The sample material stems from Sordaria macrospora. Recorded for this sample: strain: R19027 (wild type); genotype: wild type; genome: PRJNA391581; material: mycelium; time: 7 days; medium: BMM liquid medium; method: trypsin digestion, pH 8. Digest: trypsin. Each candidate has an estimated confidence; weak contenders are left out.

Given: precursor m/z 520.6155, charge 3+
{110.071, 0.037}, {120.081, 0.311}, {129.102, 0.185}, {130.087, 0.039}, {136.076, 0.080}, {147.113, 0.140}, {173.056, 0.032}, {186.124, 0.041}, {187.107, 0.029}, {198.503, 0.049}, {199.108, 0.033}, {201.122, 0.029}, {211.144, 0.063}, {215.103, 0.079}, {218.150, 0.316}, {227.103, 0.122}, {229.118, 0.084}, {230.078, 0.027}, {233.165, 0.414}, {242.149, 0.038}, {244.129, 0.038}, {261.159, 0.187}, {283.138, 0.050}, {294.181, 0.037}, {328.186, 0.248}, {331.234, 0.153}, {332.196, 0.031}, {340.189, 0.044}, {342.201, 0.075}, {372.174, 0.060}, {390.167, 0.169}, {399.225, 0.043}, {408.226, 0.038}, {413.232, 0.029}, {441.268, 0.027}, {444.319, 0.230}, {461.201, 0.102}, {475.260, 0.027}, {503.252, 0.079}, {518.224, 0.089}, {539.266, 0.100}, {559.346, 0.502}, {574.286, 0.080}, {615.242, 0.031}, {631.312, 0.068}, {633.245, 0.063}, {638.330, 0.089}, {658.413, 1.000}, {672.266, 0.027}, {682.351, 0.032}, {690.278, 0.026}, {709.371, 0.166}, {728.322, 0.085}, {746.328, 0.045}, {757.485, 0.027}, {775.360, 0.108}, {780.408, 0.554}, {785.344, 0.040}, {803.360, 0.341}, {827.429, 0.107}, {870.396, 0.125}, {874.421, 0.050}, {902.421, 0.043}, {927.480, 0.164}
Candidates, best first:
- LPEYAGDGVVDLIAK, firm
Modified residues: none
Theoretical neutral mass: 1558.8243 Da
Precursor mass error: +0.3 ppm
Share of listed intensity explained: 62%
Bonds covered: 13 of 14
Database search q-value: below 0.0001
Source protein: Actin-like ATPase domain-containing protein (SMACR_05288, A0A8S8ZKZ6)
Location: 170-184
Species: Sordaria macrospora
Measured neutral mass: 1558.825 Da
Order not shown by the fragments: L1-P2
Labelled peaks: 129.10 = y1-H2O, 130.09 = y1-NH3, 136.08 = imm. Y, 147.11 = y1, 173.06 = internal GD, 187.11 = internal VD-CO, 199.11 = internal PE-CO, 201.12 = y2-NH3, 211.14 = b2, 215.10 = internal VD, 218.15 = y2, 227.10 = internal PE, 229.12 = internal DL, 230.08 = internal GDG, 328.19 = internal VDL, 331.23 = y3, 340.19 = b3, 342.20 = internal DLI, 390.17 = internal PEY, 441.27 = internal VDLI, 444.32 = y4, 461.20 = internal PEYA, 503.25 = b4, 518.22 = internal PEYAG, 559.35 = y5, 574.29 = b5, 631.31 = b6, 658.41 = y6, 728.32 = b7-H2O, 746.33 = b7, 757.49 = y7, 775.36 = a8, 785.34 = b8-H2O, 803.36 = b8, 902.42 = b9